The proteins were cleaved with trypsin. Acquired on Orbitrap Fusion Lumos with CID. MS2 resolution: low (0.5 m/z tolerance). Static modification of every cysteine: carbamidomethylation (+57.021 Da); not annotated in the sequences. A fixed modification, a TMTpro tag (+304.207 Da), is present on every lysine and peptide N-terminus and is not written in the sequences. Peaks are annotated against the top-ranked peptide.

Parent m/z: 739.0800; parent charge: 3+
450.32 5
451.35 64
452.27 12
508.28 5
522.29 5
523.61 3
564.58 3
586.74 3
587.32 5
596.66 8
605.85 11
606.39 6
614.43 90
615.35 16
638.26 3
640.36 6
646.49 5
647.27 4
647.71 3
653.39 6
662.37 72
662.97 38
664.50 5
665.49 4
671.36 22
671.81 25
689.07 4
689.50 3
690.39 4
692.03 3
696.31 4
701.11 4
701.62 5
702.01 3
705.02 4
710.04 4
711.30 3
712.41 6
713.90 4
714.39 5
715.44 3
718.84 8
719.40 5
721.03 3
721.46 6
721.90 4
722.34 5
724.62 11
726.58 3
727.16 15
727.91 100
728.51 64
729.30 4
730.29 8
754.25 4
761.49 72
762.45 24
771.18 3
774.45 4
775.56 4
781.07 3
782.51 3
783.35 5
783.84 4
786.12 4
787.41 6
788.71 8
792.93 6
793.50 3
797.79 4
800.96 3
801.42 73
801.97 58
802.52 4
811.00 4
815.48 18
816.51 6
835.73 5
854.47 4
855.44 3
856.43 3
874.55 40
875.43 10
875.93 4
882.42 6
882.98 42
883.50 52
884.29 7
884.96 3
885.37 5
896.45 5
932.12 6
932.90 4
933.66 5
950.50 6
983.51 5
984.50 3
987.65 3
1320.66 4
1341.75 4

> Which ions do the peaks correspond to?
451.35 -> y1 +K; 614.43 -> y2 +Y; 761.49 -> y3 +F; 874.55 -> y4 +I; 987.65 -> y5 +L; 774.45 -> y11++; 815.48 -> b4; 983.51 -> b6 +PA; 1341.75 -> b10; 671.81 -> b10++; 727.91 -> b11++ +I; 801.42 -> b12++ +F; 605.85 -> b9-H2O++; 662.37 -> b10-H2O++; 718.84 -> b11-H2O++; 640.36 -> a3; 615.35 -> y2 iso1; 762.45 -> y3 iso1; 816.51 -> b4 iso1; 875.43 -> y4 iso1; 984.50 -> b6 iso1

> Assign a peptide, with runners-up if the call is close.
FESFPAGSTLIFYK (confident)

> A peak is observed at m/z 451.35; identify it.
The signal at m/z 451.35 is annotated y1: the last residue (K), charge 1+.